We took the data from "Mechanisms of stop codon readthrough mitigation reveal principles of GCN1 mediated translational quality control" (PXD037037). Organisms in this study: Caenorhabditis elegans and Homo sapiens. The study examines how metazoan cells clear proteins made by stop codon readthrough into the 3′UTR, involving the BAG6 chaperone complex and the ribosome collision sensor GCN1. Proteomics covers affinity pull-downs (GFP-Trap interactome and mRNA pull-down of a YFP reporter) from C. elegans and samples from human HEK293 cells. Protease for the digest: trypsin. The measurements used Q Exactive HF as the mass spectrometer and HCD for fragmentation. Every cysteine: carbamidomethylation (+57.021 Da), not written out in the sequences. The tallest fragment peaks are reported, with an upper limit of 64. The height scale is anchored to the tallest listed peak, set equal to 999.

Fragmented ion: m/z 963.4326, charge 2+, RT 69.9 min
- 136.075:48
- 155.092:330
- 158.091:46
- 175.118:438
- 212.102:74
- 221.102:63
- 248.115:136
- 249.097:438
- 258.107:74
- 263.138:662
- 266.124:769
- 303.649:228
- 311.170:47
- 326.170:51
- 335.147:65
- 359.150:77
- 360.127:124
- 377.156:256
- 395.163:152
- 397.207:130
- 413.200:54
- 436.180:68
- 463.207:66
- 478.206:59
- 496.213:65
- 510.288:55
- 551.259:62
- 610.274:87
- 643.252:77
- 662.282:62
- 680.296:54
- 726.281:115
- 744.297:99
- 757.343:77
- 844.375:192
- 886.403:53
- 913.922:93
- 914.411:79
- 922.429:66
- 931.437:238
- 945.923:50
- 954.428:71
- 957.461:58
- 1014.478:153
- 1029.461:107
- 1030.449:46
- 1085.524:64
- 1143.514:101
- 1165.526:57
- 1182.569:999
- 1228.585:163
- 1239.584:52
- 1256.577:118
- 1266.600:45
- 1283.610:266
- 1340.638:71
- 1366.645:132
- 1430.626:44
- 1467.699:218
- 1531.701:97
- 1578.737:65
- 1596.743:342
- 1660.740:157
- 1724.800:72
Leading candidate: HQETM(ox)TPAGLSFFQCR 99%
Modifications: oxidation on M5
Calculated monoisotopic mass: 1924.8560 Da
Share of listed intensity explained: 65%
Cleavages seen: 14 of 15
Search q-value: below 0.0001
From protein: Large ribosomal subunit protein mL38 (MRPL38, Q96DV4)
Species: Homo sapiens
Precursor neutral mass: 1924.851 Da
What each peak is: y1-NH3+ = 158.091 | y1+ = 175.118 | b2-H2O+ = 248.115 | b2-NH3+ = 249.097 | internal QE = 258.107 | b2+ = 266.124 | y2+ = 335.147 | b3-H2O+ = 377.156 | b3+ = 395.163 | y3+ = 463.207 | b4-H2O+ = 478.206 | b4+ = 496.213 | y4+ = 610.274 | b5+ = 643.252 | b6-CH4SO+ = 680.296 | b6-H2O+ = 726.281 | b6+ = 744.297 | y5+ = 757.343 | y6+ = 844.375 | parent-CH4SO++ = 931.437 | parent-H2O++ = 954.428 | y7+ = 957.461 | y8+ = 1014.478 | y9+ = 1085.524 | y10+ = 1182.569 | y11-NH3+ = 1266.600 | y11+ = 1283.610 | y12-CH4SO+ = 1366.645 | y13-CH4SO+ = 1467.699 | y13+ = 1531.701 | y14-CH4SO+ = 1596.743 | y14+ = 1660.740 | y15-CH4SO+ = 1724.800